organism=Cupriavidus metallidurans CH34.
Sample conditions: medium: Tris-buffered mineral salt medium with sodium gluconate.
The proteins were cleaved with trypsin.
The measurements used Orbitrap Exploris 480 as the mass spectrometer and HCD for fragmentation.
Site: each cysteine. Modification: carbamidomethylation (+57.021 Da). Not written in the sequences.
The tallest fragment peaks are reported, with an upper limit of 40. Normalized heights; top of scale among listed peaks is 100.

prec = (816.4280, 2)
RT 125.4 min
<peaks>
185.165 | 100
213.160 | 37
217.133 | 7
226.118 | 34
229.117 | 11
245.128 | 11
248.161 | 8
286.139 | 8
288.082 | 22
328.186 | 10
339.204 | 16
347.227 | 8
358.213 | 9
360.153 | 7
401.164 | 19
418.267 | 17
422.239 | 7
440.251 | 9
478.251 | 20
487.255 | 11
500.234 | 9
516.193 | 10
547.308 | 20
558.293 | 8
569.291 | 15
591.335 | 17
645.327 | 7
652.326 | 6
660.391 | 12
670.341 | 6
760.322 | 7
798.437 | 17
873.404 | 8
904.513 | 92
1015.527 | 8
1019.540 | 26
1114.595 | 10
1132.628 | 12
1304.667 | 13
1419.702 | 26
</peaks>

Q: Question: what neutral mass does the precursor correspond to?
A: Neutral mass: 1630.841 Da; formula: (m/z − 1.00728) × 2.

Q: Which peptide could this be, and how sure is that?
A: VLDGDLDPFIEASLK
Confidence in the match: very high
Also possible: nothing close

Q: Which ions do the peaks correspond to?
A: 347.227 y3 | 418.267 y4 | 547.308 y5 | 660.391 y6 | 904.513 y8 | 1019.540 y9 | 1132.628 y10 | 1304.667 y12 | 1419.702 y13 | 213.160 b2 | 328.186 b3 | 500.234 b5 | 185.165 a2 | 217.133 internal PF-CO | 229.117 internal LD | 245.128 internal PF | 286.139 internal LDG | 288.082 internal DGD | 358.213 internal PFI | 360.153 internal DPF | 401.164 internal LDGD | 487.255 internal PFIE | 558.293 internal PFIEA | 645.327 internal PFIEAS